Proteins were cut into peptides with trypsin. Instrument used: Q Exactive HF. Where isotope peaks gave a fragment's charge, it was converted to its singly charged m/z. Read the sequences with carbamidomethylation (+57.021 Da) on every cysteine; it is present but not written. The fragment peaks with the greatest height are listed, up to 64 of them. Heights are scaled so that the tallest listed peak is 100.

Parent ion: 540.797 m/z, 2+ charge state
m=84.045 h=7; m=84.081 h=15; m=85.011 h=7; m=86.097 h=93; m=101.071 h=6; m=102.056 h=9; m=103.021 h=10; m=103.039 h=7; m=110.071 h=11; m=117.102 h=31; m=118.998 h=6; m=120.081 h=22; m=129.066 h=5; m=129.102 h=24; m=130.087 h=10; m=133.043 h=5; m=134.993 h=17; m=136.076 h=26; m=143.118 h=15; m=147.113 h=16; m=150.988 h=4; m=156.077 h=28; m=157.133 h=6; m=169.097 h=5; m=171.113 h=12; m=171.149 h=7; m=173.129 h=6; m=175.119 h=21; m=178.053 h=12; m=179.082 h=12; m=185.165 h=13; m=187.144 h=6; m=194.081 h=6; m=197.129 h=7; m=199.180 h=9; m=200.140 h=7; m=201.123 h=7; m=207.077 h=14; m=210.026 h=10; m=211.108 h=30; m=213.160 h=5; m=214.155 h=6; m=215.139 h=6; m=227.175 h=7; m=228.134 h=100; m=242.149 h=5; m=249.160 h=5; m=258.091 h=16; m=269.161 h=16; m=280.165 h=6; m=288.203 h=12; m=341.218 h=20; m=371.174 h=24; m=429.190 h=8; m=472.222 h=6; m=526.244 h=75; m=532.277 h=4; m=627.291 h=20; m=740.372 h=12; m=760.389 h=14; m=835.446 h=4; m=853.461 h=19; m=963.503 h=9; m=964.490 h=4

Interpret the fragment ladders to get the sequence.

Precursor m/z 540.797, charge 2+, neutral mass 1079.579 Da.

y series | from C-terminus | start H2O + H+ (19.018):
y1 156.077: +137.059 = H
y2 269.161: +113.084 = L/I
y3 429.190: +160.029 = C(+57.02)
y4 526.244: +97.054 = P
y5 627.291: +101.047 = T
y6 740.372: +113.081 = L/I
y7 853.461: +113.089 = L/I
Last y ion to whole peptide (MH+): 227.13 = a gap that fits A + R, or L/I + N, or Q + V (order open)

b ions: N-terminus first, starting mass one proton (1.007):
b2 228.134: +227.127 = a gap that fits A + R, or L/I + N, or Q + V (order open)
b3 341.218: +113.084 = L/I

That gives [227.127 Da]LLTPCLH; these steps do not settle the rest. Mass does not tell L from I, so L stands for either.

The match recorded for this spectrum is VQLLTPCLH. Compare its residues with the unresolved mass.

- VQ: calculated 227.127, observed 227.127
The whole peptide comes to 1079.580 Da, against 1079.579 measured.

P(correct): 99%
Peak assignments: imm. Q-NH3 (84.045); imm. L/I (86.097); imm. Q (101.071); imm. H (110.071); imm. C(cam) (133.043); y1 (156.077); internal-LT-CO (187.144); internal-LT-H2O (197.129); internal-LL-CO (199.180); a2 (200.140); b2-NH3 (211.108); internal-QL-CO (214.155); internal-LT (215.139); internal-LL (227.175); b2 (228.134); internal-QL (242.149); internal-PC (258.091); y2 (269.161); b3 (341.218); internal-PCL (371.174); y3 (429.190); internal-LTPC (472.222); y4 (526.244); y5 (627.291); y6 (740.372); y7-H2O (835.446); y7 (853.461); y8-H2O (963.503); y8-NH3 (964.490)